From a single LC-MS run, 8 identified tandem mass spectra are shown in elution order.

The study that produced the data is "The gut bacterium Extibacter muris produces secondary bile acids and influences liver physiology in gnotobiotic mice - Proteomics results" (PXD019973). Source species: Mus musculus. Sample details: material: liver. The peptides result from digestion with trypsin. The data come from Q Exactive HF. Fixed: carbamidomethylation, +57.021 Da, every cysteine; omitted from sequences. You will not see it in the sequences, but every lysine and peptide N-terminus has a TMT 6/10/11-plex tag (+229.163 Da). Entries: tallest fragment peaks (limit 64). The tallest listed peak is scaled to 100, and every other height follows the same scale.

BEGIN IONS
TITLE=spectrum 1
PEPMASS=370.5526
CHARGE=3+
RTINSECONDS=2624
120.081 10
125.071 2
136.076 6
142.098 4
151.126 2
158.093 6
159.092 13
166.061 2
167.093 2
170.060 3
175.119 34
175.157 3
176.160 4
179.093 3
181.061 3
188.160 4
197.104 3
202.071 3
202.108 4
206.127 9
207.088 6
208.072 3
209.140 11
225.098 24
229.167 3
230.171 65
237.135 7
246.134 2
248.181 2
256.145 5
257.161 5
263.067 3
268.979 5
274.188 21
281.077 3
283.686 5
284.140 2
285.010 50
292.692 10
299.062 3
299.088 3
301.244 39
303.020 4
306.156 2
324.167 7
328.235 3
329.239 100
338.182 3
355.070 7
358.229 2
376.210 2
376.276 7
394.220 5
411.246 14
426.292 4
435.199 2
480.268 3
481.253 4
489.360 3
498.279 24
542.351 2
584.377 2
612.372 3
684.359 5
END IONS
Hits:
- VPWSHVR | very high, 99%
Chemical formula: C49[13C]4H81N14[15N]O11 | Calculated monoisotopic mass: 1108.6345 Da | Backbone bonds with an ion: 6 of 6 | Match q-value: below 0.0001
Fragment matches: 329.24 -> b1 | 230.17 -> whole tag | 301.24 -> a1 | 175.12 -> y1 | 498.28 -> y4 | 225.10 -> int(SH) | 274.19 -> y2 | 411.25 -> y3 | 159.09 -> imm(W) | 209.14 -> int(HV-CO) | 206.13 -> y3²⁺ | 237.14 -> int(HV) | 324.17 -> int(SHV) | 207.09 -> int(SH-H2O) | 158.09 -> y1-NH3 | 257.16 -> y2-NH3 | 684.36 -> y5 | 256.15 -> int(PW-CO) | 394.22 -> y3-NH3 | 426.29 -> b2 | 481.25 -> y4-NH3 | 480.27 -> y4-H2O | 197.10 -> int(SH-CO) | 612.37 -> b3 | 584.38 -> a3 | 306.16 -> int(SHV-H2O) | 284.14 -> int(PW)

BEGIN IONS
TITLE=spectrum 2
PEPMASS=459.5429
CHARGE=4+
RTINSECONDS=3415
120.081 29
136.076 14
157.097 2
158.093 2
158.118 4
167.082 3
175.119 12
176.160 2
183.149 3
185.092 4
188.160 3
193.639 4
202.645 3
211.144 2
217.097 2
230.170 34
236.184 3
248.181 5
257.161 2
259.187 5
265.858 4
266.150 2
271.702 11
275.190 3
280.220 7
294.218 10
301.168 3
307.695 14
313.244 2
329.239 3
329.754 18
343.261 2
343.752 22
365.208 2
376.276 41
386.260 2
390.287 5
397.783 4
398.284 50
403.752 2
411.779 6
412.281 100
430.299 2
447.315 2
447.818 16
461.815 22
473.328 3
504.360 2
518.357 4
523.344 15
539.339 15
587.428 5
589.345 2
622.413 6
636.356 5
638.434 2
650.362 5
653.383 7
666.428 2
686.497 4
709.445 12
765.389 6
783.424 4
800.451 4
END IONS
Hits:
- KVHVIFNYK | very high, 99%
Chemical formula: C80[13C]12H146N17[15N]3O18 | Calculated monoisotopic mass: 1834.1438 Da | Backbone bonds with an ion: 8 of 8 | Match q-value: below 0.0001
Fragment matches: 412.28 -> b3²⁺ | 376.28 -> y1 | 230.17 -> whole tag | 120.08 -> imm(F) | 461.82 -> b4²⁺ | 343.75 -> b2²⁺ | 539.34 -> y2 | 136.08 -> imm(Y) | 294.22 -> b1²⁺ | 653.38 -> y3 | 636.36 -> y3-NH3 | 587.43 -> b1 | 518.36 -> b5²⁺ | 783.42 -> y4-NH3 | 686.50 -> b2 | 800.45 -> y4 | 275.19 -> b3³⁺

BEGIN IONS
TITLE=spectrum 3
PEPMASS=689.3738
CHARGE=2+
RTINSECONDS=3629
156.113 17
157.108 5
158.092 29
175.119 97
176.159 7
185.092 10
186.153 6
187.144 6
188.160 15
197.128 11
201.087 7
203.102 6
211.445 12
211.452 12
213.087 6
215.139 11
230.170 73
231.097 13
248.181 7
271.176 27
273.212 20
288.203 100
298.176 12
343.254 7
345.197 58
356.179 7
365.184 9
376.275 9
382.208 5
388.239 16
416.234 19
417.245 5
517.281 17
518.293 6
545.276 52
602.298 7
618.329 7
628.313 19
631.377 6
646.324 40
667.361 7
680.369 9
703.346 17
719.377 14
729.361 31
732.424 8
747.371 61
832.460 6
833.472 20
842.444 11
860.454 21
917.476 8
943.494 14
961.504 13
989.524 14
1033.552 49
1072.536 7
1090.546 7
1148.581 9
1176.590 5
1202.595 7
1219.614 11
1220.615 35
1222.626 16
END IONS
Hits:
- DAETTLTELR | very high, 99%
Chemical formula: C55[13C]4H101N14[15N]O22 | Calculated monoisotopic mass: 1376.7350 Da | Backbone bonds with an ion: 9 of 9 | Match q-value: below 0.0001
Fragment matches: 288.20 -> y2 | 175.12 -> y1 | 230.17 -> whole tag | 747.37 -> b5 | 345.20 -> b1 | 545.28 -> b3 | 1033.55 -> y9 | 646.32 -> b4 | 729.36 -> b5-H2O | 158.09 -> y1-NH3 | 271.18 -> y2-NH3 | 860.45 -> b6 | 833.47 -> y7 | 416.23 -> b2 | 628.31 -> b4-H2O | 517.28 -> y9²⁺ | 388.24 -> a2 | 943.49 -> b7-H2O | 719.38 -> a5 | 231.10 -> int(ET) | 961.50 -> b7 | 215.14 -> int(TL) | 842.44 -> b6-H2O | 197.13 -> int(TL-H2O) | 185.09 -> int(TT-H2O) | 680.37 -> prec-H2O²⁺ | 732.42 -> y6 | 618.33 -> a4 | 1090.55 -> b8 | 1072.54 -> b8-H2O | 201.09 -> int(AE) | 203.10 -> int(TT) | 631.38 -> y5 | 187.14 -> int(TL-CO) | 213.09 -> int(ET-H2O) | 832.46 -> a6 | 518.29 -> y4 | 157.11 -> y1-H2O | 417.25 -> y3

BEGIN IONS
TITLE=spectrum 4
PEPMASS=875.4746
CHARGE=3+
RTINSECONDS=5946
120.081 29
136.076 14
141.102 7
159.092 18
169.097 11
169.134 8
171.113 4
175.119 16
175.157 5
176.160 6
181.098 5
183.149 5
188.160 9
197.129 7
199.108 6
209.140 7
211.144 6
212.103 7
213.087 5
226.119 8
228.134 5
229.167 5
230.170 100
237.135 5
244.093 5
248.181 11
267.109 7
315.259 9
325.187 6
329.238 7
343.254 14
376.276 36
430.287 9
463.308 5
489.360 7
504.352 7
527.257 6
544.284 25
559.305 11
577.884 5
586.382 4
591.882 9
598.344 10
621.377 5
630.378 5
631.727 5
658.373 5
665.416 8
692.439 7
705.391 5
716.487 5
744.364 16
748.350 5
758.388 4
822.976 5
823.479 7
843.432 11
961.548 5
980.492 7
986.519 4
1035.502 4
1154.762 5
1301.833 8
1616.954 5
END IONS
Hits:
- VLRPGGLLFFWEHVAEPQGSR | high, 90%
Chemical formula: C120[13C]4H187N32[15N]O30 | Calculated monoisotopic mass: 2623.4226 Da | Backbone bonds with an ion: 8 of 20 | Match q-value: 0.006
Fragment matches: 230.17 -> whole tag | 120.08 -> imm(F) | 544.28 -> y5 | 159.09 -> imm(W) | 175.12 -> y1 | 744.36 -> y7 | 843.43 -> y8 | 591.88 -> b9²⁺ | 665.42 -> b10²⁺ | 980.49 -> y9 | 329.24 -> b1 | 212.10 -> int(PGG) | 823.48 -> b12²⁺ 13C | 527.26 -> y5-NH3 | 325.19 -> int(PGGL) | 822.98 -> b12²⁺ | 228.13 -> int(GGL)

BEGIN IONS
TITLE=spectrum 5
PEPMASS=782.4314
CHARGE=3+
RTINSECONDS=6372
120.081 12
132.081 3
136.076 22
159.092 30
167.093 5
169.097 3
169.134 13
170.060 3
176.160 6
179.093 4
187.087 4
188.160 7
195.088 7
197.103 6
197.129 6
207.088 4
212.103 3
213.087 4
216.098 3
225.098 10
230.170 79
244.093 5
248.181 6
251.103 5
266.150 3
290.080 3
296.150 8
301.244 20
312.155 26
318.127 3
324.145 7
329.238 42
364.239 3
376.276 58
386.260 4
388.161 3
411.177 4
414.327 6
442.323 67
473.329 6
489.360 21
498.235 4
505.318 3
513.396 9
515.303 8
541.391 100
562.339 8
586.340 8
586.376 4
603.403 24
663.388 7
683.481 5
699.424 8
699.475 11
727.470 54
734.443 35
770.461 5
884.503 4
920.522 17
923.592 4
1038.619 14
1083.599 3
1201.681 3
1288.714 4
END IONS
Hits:
- VLVWPVDYSHWMNIK | very high, 99%
Chemical formula: C107[13C]8H171N23[15N]2O25S | Calculated monoisotopic mass: 2344.2808 Da | Backbone bonds with an ion: 13 of 14 | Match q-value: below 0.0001
Fragment matches: 541.39 -> b3 | 230.17 -> whole tag | 442.32 -> b2 | 376.28 -> y1 | 727.47 -> b4 | 329.24 -> b1 | 734.44 -> y4 | 159.09 -> imm(W) | 312.16 -> int(PVD) | 603.40 -> y3 | 136.08 -> imm(Y) | 489.36 -> y2 | 301.24 -> a1 | 920.52 -> y5 | 1038.62 -> b7 | 169.13 -> int(PV-CO) | 699.48 -> a4 | 225.10 -> int(SH) | 513.40 -> a3 | 296.15 -> int(HW-CO) | 324.15 -> int(HW) | 197.13 -> int(PV) | 197.10 -> int(SH-CO) | 414.33 -> a2 | 251.10 -> int(YS) | 923.59 -> b6 | 498.24 -> int(WPVD) | 586.38 -> y3-NH3 | 1288.71 -> b9 | 411.18 -> int(SHW) | 207.09 -> int(SH-H2O) | 388.16 -> int(YSH) | 318.13 -> int(WM) | 1201.68 -> b8

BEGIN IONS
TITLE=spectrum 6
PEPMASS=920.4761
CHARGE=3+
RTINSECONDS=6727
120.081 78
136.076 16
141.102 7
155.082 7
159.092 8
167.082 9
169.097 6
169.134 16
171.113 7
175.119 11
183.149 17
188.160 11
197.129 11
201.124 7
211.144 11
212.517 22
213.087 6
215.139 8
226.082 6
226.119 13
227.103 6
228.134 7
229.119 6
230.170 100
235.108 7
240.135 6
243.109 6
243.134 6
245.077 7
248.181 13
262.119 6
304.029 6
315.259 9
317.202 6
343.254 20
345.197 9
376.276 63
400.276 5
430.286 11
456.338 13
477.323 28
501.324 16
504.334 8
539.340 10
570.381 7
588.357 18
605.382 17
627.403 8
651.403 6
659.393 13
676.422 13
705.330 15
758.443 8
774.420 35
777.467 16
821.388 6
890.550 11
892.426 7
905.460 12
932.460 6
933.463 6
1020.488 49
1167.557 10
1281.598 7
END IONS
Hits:
- SIASADMDFNQLEAFLTAQTK | high, 90%
Chemical formula: C116[13C]8H197N27[15N]2O39S | Calculated monoisotopic mass: 2758.4253 Da | Backbone bonds with an ion: 16 of 20 | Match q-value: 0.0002
Fragment matches: 230.17 -> whole tag | 120.08 -> imm(F) | 376.28 -> y1 | 1020.49 -> b8 | 774.42 -> b6 | 477.32 -> y2 | 588.36 -> b4 | 605.38 -> y3 | 777.47 -> y5 | 501.32 -> b3 | 659.39 -> b5 | 676.42 -> y4 | 905.46 -> b7 | 197.13 -> int(LT-H2O) | 430.29 -> b2 | 890.55 -> y6 | 1167.56 -> b9 | 215.14 -> int(LT) | 1281.60 -> b10 | 243.13 -> int(LE) | 243.11 -> int(NQ) | 262.12 -> int(FN) | 317.20 -> b1

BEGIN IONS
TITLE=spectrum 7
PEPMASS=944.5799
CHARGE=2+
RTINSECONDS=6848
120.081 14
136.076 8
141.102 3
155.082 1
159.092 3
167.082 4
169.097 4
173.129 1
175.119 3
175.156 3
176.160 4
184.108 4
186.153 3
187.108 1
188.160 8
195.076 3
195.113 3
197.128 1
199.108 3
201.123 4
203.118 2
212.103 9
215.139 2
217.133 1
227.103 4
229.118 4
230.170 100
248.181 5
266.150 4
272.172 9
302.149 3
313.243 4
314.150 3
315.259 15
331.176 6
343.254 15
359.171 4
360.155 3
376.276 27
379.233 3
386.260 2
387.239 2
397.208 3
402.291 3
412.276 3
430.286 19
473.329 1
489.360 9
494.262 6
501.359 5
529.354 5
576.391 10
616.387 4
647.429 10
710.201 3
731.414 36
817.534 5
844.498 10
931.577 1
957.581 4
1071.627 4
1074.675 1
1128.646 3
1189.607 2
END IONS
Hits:
- ISVSDLINGIASLK | very high, 99%
Chemical formula: C79[13C]8H152N18[15N]2O25 | Calculated monoisotopic mass: 1887.1447 Da | Backbone bonds with an ion: 13 of 13 | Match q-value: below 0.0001
Fragment matches: 230.17 -> whole tag | 731.41 -> b5 | 376.28 -> y1 | 430.29 -> b2 | 343.25 -> b1 | 315.26 -> a1 | 844.50 -> b6 | 647.43 -> y4 | 576.39 -> y3 | 489.36 -> y2 | 529.35 -> b3 | 501.36 -> a3 | 817.53 -> y6 | 1071.63 -> b8 | 616.39 -> b4 | 169.10 -> int(SV-H2O) | 201.12 -> int(SL) | 957.58 -> b7 | 229.12 -> int(DL) | 1128.65 -> b9 | 412.28 -> b2-H2O | 402.29 -> a2 | 173.13 -> int(SL-CO) | 187.11 -> int(SV) | 931.58 -> y7

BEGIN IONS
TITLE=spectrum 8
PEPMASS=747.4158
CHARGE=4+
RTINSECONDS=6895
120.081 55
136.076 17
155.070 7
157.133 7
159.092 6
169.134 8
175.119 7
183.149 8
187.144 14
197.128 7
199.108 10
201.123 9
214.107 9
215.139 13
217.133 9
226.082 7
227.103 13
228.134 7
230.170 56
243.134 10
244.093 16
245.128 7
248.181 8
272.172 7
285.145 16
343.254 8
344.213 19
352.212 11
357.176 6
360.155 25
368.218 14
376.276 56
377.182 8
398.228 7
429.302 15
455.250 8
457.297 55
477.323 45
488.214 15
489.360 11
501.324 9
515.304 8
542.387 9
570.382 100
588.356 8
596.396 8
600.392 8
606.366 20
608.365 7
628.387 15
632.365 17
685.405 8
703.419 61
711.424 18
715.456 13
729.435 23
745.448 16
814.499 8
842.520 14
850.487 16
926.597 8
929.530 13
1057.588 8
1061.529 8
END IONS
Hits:
- IDGITIVQSLAIMEYLEETRPIPR | high, 90%
Chemical formula: C131[13C]4H225N32[15N]O40S | Calculated monoisotopic mass: 2985.6412 Da | Backbone bonds with an ion: 7 of 23 | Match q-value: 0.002
Fragment matches: 230.17 -> whole tag | 729.44 -> b5 | 711.42 -> b5-H2O | 136.08 -> imm(Y) | 850.49 -> y7-H2O | 628.39 -> b4 | 842.52 -> b6 | 515.30 -> b3 | 600.39 -> a4 | 343.25 -> b1 | 272.17 -> y2 | 175.12 -> y1